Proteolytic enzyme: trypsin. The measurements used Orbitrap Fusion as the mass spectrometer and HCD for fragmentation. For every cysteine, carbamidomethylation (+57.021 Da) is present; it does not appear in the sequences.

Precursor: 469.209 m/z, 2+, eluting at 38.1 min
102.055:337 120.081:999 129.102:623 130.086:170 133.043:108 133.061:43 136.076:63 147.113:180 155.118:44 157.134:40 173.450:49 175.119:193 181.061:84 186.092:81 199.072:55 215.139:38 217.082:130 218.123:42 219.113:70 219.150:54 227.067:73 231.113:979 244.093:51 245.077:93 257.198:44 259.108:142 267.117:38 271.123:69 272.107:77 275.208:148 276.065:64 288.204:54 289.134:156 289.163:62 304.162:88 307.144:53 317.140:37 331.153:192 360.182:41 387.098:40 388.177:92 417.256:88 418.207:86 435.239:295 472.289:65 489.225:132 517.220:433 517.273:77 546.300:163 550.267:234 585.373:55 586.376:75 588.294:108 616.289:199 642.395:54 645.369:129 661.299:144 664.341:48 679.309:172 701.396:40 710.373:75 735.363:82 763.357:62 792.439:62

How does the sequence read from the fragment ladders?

The uncharged mass of the precursor at m/z 469.209 (2+) is 936.403 Da.

Stepping through the y ions from the C-terminus, beginning from water plus a proton (19.018):
y1 147.113: +128.095 = K
y2 275.208: +128.095 = K
y3 435.239: +160.031 = C(+57.02)
y4 550.267: +115.028 = D
y5 679.309: +129.042 = E
From the final y ion to the full peptide (MH+): 258.10 = a mass that would fit E + E

Partial sequence: [258.10]EDCKK.

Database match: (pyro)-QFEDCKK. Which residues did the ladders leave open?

258.10 = (pyro)-QF (calculated 258.100)
Total: 936.401 Da calculated, 936.403 Da from the precursor.

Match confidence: 0.99
Fragment annotation: E immonium = 102.055 | F immonium = 120.081 | y1-H2O+ = 129.102 | y1-NH3+ = 130.086 | C(cam) immonium = 133.043 | y1+ = 147.113 | int ED-CO = 217.082 | int ED-H2O = 227.067 | a2+ = 231.113 | int ED = 245.077 | y2-H2O+ = 257.198 | b2+ = 259.108 | y2+ = 275.208 | int DC = 276.065 | int CK = 289.134 | y5-H2O++ = 331.153 | y3+ = 435.239 | y4+ = 550.267 | y5-H2O+ = 661.299 | y5+ = 679.309
Apparently also in the isolation window: RCAEVFVENRK [z=3] - b2+ = 317.140 | b3+ = 388.177 | y3+ = 417.256 | b4+ = 517.220 | y4+ = 546.300 | b5+ = 616.289 | y5+ = 645.369 | b6+ = 763.357 | y6+ = 792.439